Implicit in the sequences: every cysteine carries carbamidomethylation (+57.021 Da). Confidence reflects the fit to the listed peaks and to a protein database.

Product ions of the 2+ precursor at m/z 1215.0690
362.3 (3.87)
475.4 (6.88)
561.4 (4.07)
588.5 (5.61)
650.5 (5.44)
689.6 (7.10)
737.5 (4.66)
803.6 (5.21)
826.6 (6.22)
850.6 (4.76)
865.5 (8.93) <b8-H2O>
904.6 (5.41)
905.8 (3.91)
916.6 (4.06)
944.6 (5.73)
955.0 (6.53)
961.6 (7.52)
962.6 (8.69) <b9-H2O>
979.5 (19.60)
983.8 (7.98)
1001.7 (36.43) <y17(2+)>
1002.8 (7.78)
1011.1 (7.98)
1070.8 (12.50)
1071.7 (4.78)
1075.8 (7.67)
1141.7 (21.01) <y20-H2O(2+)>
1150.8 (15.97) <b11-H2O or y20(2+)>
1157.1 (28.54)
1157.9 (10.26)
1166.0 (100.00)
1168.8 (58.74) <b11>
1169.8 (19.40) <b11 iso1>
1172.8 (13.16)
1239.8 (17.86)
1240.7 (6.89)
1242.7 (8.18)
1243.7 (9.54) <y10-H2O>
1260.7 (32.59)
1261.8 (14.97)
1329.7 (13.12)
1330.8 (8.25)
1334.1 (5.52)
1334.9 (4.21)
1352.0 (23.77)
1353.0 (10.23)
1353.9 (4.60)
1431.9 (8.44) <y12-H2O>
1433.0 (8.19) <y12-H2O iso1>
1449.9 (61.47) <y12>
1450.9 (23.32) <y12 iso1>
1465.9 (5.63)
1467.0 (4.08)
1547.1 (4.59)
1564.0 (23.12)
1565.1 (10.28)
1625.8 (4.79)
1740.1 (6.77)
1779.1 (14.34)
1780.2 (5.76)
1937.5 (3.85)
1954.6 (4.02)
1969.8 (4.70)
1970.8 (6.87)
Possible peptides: {"EARATCPPPTSESRSIEPCQR": "90%"}
Chemical formula: C97H161N33O36S2
Calculated mass: 2428.1223 Da
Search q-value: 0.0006
Source protein: Isoform 3 of Cdc42-interacting protein 4 (TRIP10, Q15642-3)
Taxon: Homo sapiens
Precursor neutral mass: 2428.123 Da

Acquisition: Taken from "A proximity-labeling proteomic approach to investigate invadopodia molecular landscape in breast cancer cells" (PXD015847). Source species: Homo sapiens. Proteolytic enzyme: trypsin. MS instrument: LTQ Orbitrap Velos. Fragments were measured at unit resolution, so match them within 0.5 m/z.